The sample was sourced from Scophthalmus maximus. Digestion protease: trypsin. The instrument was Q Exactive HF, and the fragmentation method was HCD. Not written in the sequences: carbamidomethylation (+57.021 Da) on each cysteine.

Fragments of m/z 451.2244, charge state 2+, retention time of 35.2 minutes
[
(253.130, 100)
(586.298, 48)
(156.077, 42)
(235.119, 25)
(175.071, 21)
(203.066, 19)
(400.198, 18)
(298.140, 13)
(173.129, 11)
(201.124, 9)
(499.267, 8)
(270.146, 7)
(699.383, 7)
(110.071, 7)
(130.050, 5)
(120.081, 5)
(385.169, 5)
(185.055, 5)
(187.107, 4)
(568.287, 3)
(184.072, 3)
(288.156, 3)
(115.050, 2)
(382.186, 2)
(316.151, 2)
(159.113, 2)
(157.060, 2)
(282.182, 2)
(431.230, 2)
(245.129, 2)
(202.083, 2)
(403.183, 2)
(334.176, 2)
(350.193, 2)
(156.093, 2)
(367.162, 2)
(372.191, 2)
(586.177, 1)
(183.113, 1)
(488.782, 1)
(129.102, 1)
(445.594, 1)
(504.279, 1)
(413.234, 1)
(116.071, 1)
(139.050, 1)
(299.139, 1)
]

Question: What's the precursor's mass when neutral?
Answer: 900.434 Da, obtained as 2 × (m/z − 1.00728).

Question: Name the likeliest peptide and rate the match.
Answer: DSISVFPH
Conf.: very high, 99%
Also possible: none

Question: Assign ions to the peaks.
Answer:
mz,ion
253.130,y2+
586.298,y5+
156.077,y1+
235.119,y2-H2O+
175.071,a2+
203.066,b2+
400.198,y3+
298.140,b3-H2O+
173.129,internal SI-CO
201.124,internal SI
499.267,y4+
699.383,y6+
110.071,imm. H
120.081,imm. F
385.169,b4-H2O+
185.055,b2-H2O+
187.107,internal SV
568.287,y5-H2O+
288.156,a3+
382.186,y3-H2O+
316.151,b3+
159.113,internal SV-CO
431.230,internal SVFP
245.129,internal FP
403.183,b4+
334.176,internal SVF
350.193,y6++
183.113,internal SI-H2O